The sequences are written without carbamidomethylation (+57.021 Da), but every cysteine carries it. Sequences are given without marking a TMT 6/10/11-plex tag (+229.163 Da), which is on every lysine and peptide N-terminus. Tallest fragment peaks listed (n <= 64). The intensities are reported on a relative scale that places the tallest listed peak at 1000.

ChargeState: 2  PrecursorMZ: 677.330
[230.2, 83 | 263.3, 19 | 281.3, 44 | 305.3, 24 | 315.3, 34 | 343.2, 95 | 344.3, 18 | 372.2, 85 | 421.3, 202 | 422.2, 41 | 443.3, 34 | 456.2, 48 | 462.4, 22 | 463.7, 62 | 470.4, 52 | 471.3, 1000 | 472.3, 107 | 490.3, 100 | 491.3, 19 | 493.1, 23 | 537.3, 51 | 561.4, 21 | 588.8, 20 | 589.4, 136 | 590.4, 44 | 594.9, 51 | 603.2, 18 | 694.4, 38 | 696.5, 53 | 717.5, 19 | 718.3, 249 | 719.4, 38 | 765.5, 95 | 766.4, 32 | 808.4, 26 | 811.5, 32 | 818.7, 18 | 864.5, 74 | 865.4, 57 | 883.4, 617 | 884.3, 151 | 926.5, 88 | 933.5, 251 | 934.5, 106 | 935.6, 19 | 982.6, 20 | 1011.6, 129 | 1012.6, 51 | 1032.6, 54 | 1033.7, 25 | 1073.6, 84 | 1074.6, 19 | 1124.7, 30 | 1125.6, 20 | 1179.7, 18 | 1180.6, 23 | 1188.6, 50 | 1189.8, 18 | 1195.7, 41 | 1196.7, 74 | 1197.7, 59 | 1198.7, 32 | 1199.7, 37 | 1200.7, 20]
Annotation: b3 = 471.3, y7 = 883.4, y7 M+1 = 884.3, b3 M+1 = 472.3, b7 = 926.5, b2 = 372.2, b8 = 1073.6, b5 = 696.5, b9 = 1188.6, y2 = 281.3, a3 = 443.3, b6 = 811.5, b8 M+1 = 1074.6, b9 M+1 = 1189.8
Candidate peptides: {"AAVPQDDFDF": 0.99}
Matched intensity: 46%
Protein's organism: Pelagomonas calceolata
Residues whose order the peaks leave open: A1-A2, P4-Q5

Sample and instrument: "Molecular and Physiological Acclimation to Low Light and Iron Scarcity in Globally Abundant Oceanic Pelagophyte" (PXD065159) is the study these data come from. Sample organism: Pelagomonas calceolata. The proteins underwent trypsin digestion. The measurements used LTQ Orbitrap Velos as the mass spectrometer and CID for fragmentation. Low-resolution MS/MS; allow 0.5 m/z on fragment masses.